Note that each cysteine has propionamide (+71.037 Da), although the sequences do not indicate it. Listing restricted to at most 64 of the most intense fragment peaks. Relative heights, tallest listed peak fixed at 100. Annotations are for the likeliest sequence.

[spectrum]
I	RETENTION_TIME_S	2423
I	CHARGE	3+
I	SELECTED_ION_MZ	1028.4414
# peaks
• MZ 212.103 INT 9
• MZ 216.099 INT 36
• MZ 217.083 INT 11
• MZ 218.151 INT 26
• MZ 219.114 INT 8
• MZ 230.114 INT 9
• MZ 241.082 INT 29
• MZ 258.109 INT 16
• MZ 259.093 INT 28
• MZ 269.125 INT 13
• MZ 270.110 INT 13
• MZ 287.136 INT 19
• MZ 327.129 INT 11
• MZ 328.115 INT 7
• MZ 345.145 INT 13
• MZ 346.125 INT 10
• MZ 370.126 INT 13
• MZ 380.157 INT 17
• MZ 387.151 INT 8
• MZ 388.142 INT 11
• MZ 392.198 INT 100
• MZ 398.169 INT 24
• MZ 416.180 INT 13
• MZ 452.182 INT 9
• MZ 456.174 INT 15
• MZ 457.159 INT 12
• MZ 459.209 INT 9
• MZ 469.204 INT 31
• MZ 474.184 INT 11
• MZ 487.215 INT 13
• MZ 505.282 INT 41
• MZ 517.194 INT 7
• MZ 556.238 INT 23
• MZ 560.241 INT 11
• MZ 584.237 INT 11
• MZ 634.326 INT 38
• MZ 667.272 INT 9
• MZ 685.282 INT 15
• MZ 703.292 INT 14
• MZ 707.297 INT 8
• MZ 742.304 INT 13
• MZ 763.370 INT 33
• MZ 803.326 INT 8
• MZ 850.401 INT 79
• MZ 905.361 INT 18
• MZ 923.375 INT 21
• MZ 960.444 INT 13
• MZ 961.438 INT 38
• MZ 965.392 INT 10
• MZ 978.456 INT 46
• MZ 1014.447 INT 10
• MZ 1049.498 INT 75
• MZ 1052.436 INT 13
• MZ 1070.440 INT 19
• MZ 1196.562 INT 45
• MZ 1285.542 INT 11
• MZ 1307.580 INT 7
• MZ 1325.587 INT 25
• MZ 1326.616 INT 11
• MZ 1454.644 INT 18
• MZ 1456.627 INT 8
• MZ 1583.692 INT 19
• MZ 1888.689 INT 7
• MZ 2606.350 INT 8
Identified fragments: 218.151 y2 +AK, 392.198 y3 +C, 505.282 y4 +L, 634.326 y5 +E, 763.370 y6 +E, 850.401 y7 +S, 978.456 y8 +Q, 1049.498 y9 +A, 1196.562 y10 +F, 1454.644 y12 +EE, 1583.692 y13 +E, 416.180 b4, 487.215 b5 +A, 703.292 b7 +SE, 923.375 b9 +GY, 1070.440 b10 +F, 1285.542 b12 +SQ, 960.444 y8-H2O, 961.438 y8-NH3, 1307.580 y11-H2O, 270.110 b3-H2O, 398.169 b4-H2O, 469.204 b5-H2O, 556.238 b6-H2O, 685.282 b7-H2O, 742.304 b8-H2O, 905.361 b9-H2O, 1052.436 b10-H2O, 212.103 internal-TQ-H2O, 216.099 internal-SQ, 217.083 internal-SE, 219.114 internal-FA, 230.114 internal-TQ, 241.082 internal-EE-H2O, 258.109 internal-QE, 259.093 internal-EE, 269.125 internal-GTQ-H2O, 287.136 internal-GTQ, 328.115 internal-SEE-H2O, 346.125 internal-SEE, 387.151 internal-QEE, 459.209 internal-SEEL, 474.184 internal-SQEE
Peptide: EGTQASEGYFSQSQEEEFAQSEELCAK
Est. probability: 0.99
Modified residues: only the fixed ones
Precursor error: +1.2 ppm
Matched intensity: 82%
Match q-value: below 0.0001
Order taken from the database: E1-Q4, S6-E7, G8-Y9, S11-Q12, S13-Q14, A26-K27

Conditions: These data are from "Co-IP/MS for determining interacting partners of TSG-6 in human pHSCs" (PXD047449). Origin (species): Homo sapiens. Conditions of this sample: material: primary hepatic stellate cells; treatment: vehicle (PBS); time: 2 h; extract: anti-His tag co-immunoprecipitation. The digestion used trypsin. The fragmentation method was HCD, and the measurements were made on Orbitrap Fusion.